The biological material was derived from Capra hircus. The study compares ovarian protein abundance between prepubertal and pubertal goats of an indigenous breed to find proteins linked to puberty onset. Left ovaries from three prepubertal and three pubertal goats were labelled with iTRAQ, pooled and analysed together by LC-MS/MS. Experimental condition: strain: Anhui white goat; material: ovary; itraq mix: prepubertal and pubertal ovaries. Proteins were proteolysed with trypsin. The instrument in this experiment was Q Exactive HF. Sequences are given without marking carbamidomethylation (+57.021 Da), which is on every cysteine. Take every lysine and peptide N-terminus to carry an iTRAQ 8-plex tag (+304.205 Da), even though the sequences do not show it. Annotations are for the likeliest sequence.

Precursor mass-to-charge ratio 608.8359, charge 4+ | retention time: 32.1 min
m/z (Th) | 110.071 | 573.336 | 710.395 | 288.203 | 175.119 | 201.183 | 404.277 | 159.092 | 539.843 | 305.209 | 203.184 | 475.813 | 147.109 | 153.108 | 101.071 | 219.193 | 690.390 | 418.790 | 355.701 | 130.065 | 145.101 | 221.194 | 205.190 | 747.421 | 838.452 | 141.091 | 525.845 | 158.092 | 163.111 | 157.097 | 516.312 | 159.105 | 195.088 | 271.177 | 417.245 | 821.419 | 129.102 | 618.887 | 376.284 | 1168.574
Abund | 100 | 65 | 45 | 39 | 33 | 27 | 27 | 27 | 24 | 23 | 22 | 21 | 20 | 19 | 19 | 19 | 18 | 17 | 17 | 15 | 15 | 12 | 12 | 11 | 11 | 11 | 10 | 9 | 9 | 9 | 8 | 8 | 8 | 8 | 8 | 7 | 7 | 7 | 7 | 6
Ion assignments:
175.119 y1 +R
288.203 y2 +L
417.245 y3 +E
516.312 y4 +V
573.336 y5 +G
710.395 y6 +H
355.701 y6²⁺
838.452 y7 +Q
1168.574 y10 +DNT
404.277 b1 +V
418.790 b2²⁺ +K
475.813 b3²⁺ +N
539.843 b4²⁺ +Q
690.390 b6²⁺ +WD
747.421 b7²⁺ +N
158.092 y1-NH3
271.177 y2-NH3
821.419 y7-NH3
376.284 a1
129.102 internal-GV-CO
157.097 internal-GV
195.088 internal-HG
101.071 immonium Q
110.071 immonium H
159.092 immonium W
Possible peptides:
  VKNQWDNTQHGVELR	0.99
Formula: C92[13C]14H170N32[15N]2O31
Calculated monoisotopic mass: 2431.3182 Da
Error: -1.5 ppm
Matched intensity: 71%
Observed mass: 2431.314 Da
Stretches of unproven order: none